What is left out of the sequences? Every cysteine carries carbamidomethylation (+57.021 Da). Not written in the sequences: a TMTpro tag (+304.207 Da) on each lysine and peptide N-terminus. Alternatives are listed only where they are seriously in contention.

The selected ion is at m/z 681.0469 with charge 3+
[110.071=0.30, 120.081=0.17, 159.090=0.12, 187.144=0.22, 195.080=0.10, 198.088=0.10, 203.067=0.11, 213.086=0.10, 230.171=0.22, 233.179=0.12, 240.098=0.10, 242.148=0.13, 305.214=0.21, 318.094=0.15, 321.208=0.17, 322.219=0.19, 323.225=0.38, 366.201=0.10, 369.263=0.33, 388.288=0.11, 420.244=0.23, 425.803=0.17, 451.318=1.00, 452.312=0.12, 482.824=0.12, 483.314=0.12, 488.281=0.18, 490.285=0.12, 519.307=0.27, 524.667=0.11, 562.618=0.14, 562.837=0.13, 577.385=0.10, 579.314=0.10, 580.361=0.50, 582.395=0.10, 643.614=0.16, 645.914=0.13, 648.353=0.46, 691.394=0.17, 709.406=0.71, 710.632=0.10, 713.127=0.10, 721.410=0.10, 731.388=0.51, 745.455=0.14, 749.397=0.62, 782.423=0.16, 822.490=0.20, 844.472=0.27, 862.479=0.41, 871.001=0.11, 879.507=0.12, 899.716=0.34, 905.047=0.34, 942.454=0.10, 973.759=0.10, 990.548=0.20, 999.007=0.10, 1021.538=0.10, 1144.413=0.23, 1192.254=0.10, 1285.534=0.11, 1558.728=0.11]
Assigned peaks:
mz,ion
242.148,int(LQ)
305.214,tag ion
420.244,b1
451.318,y1
519.307,b2
580.361,y2
648.353,b3
691.394,y3-H2O
709.406,y3
731.388,b4-H2O
749.397,b4
822.490,y4
844.472,b5-H2O
862.479,b5
990.548,b6
Match: DVETLQQTIEEK (prob. 99%)
PTMs: only the fixed ones | Formula: C76[13C]14H151N17[15N]4O31 | Intensity explained: 44% | Bonds covered: 10 of 11 | From protein: Golgin subfamily B member 1 (GOLGB1, Q14789) | Organism: Homo sapiens | Neutral mass: 2040.119 Da | Stretches of unproven order: Q7-T8

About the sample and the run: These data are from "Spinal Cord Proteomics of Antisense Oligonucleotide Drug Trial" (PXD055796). Species of origin: Homo sapiens. Sample details: run type: fraction series; material: spinal cord tissue; extract: high-pH reversed-phase peptide fraction; fraction: 54. Digestion of the proteins employed trypsin. Setup: Orbitrap Astral, HCD.